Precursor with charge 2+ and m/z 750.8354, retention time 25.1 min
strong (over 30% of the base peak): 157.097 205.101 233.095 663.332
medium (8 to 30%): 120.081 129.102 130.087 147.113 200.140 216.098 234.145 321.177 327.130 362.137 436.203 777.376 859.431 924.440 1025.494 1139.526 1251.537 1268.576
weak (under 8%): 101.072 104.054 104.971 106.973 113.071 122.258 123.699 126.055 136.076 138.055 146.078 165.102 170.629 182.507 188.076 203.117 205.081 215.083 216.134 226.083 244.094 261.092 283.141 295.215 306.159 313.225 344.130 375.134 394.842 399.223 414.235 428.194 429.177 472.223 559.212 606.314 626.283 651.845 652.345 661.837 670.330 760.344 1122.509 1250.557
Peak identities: y1 +K at 147.113, y2 +S at 234.145, y3 +S at 321.177, y4 +D at 436.203, y6 +GI at 606.314, y7 +G at 663.332, y8 +N at 777.376, y9 +F at 924.440, y10 +T at 1025.494, y11 +N at 1139.526, y12 +E at 1268.576, b2 +TM at 233.095, b3 +E at 362.137, y1-H2O at 129.102, y1-NH3 at 130.087, y2-H2O at 216.134, y8-NH3 at 760.344, y11-NH3 at 1122.509, y12-H2O at 1250.557, y12-NH3 at 1251.537, y12-NH3^2 at 626.283, b2-H2O at 215.083, b3-H2O at 344.130, b5-H2O at 559.212, a2 at 205.101, int NT at 216.098, int EN-H2O at 226.083, int EN at 244.094, int ME at 261.092, int MEN at 375.134, immonium M at 104.054, immonium F at 120.081
Best match: TMENTFNGGIDSSK
Reliability: almost certain, 99%
Modifications: none
Chemical formula: C61H97N17O25S
Share of listed intensity explained: 67%
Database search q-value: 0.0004
Peptide ends: one end was not made by the enzyme

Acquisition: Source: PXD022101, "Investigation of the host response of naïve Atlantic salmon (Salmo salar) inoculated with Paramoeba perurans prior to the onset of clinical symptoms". Sampled organism(s): Salmo salar. The sample was digested using trypsin. Fragmentation by HCD; spectra measured on Q Exactive.